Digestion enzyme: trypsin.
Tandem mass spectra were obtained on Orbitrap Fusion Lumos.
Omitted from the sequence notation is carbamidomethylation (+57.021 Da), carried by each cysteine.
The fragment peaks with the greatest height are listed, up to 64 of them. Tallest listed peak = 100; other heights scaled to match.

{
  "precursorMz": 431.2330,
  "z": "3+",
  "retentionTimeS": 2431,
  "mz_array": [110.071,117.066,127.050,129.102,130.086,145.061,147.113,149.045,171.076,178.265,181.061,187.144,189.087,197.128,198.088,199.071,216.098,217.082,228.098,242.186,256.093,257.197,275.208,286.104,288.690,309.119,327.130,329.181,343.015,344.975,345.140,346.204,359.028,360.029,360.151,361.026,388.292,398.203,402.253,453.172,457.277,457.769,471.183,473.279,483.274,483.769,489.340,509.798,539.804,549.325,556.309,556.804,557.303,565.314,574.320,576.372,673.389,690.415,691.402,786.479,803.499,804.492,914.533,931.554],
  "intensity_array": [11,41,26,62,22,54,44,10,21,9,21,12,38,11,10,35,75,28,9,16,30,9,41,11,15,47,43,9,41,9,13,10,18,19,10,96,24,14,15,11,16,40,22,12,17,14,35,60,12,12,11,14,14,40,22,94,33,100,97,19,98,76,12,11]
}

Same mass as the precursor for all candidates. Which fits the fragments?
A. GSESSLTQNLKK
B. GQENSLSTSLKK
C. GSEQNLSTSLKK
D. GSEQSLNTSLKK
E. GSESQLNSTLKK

Best fit: E
Ion matches (b and y): 7 for A, 5 for B, 8 for C, 11 for D and 13 for E.

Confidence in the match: 99%
Fragment annotation:
117.066	a2
127.050	b2-H2O
129.102	y1-H2O
130.086	y1-NH3
145.061	b2
147.113	y1
171.076	int(ST-H2O)
189.087	int(ST)
198.088	int(SQ-H2O)
199.071	int(SE-H2O)
216.098	int(SQ)
217.082	int(SE)
242.186	int(LK)
256.093	b3-H2O
257.197	y2-H2O
275.208	y2
288.690	y5 2+
327.130	int(ESQ-H2O)
329.181	int(SQL)
345.140	int(ESQ)
388.292	y3
402.253	y7 2+
457.277	y8-H2O 2+
457.769	y8-NH3 2+
471.183	b5-H2O
489.340	y4
509.798	y9 2+
565.314	y10-H2O 2+
574.320	y10 2+
576.372	y5
673.389	y6-NH3
690.415	y6
786.479	y7-NH3
803.499	y7
914.533	y8-NH3
931.554	y8